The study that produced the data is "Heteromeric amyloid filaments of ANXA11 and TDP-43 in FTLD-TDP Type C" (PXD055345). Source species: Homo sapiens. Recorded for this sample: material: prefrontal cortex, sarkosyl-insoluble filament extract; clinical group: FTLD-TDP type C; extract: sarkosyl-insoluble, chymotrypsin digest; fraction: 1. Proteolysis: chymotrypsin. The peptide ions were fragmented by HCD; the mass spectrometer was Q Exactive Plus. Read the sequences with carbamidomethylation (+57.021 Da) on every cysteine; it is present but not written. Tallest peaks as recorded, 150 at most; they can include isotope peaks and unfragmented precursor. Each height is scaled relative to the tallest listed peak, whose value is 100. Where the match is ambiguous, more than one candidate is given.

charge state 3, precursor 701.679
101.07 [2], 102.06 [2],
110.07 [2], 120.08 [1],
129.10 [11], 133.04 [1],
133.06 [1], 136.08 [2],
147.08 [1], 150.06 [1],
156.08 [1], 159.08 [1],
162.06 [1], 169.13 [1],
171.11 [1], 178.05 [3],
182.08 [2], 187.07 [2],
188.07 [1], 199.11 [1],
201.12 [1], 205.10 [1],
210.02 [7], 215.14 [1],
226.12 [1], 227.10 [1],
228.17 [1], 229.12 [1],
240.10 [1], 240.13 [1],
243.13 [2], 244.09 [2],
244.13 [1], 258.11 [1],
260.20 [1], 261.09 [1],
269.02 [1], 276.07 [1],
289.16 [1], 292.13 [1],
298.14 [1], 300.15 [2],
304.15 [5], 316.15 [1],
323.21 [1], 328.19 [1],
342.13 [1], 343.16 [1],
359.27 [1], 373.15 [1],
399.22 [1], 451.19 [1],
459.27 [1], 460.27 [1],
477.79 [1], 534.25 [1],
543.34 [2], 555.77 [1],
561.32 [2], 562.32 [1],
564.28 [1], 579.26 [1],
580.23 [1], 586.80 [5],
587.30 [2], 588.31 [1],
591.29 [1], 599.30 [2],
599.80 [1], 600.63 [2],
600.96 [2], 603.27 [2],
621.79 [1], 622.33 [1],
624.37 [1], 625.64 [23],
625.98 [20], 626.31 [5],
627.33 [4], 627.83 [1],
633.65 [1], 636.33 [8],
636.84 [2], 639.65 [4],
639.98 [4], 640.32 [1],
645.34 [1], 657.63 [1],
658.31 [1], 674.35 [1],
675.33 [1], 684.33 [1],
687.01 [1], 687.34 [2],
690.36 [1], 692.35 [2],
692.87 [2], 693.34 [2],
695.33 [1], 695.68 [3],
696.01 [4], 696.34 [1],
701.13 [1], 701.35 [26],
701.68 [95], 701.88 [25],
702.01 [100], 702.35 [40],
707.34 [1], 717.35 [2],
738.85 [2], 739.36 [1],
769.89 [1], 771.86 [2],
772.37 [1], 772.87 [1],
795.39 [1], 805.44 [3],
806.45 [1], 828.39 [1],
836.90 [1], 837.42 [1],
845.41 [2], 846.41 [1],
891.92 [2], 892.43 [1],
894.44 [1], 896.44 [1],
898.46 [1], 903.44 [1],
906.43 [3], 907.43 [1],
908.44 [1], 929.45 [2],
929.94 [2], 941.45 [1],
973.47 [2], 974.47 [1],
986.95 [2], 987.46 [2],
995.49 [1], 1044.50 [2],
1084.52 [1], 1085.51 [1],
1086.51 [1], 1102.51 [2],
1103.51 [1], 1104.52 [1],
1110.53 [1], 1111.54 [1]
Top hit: IDGQGRPRTSQ[+0.9840]SEETRVW
Conf.: 85%
Mods: deamidation on Q11 | Formula: C87H139N29O32 | Backbone bonds with an ion: 8 of 17 | Measured neutral mass: 2102.015 Da | Stretches of unproven order: G3-Q4, G5-R6, P7-Q11, S12-E13, T15-V17
Peak labels:
  702.01 p+++ isotope
  701.68 p+++
  702.35 p+++ 2nd isotope
  625.64 y16+++
  625.98 y16+++ isotope
  626.31 y16+++ 2nd isotope
  696.01 p-H2O+++ isotope
  627.33 b6
  695.68 p-H2O+++
  906.43 y7
  561.32 y4
  771.86 b14++
  986.95 y17-NH3++
  603.27 y10-H2O++
  101.07 imm Q
  738.85 y12++
  845.41 y14++
  987.46 y17-NH3++ isotope
  929.45 y16-NH3++
  102.06 imm E
  891.92 b16-NH3++
  599.30 b11++
  696.34 p-H2O+++ 2nd isotope
  205.10 y1
  995.49 y17++
  836.90 y14-NH3++
  907.43 y7 isotope
  201.12 a2
  1104.52 y9-H2O
  739.36 y12++ isotope
  892.43 b16-NH3++ isotope
  690.36 y5
  229.12 b2
  941.45 b17-NH3++
  707.34 b13++
  599.80 b11++ isotope
  908.44 y7 2nd isotope
  562.32 y4 isotope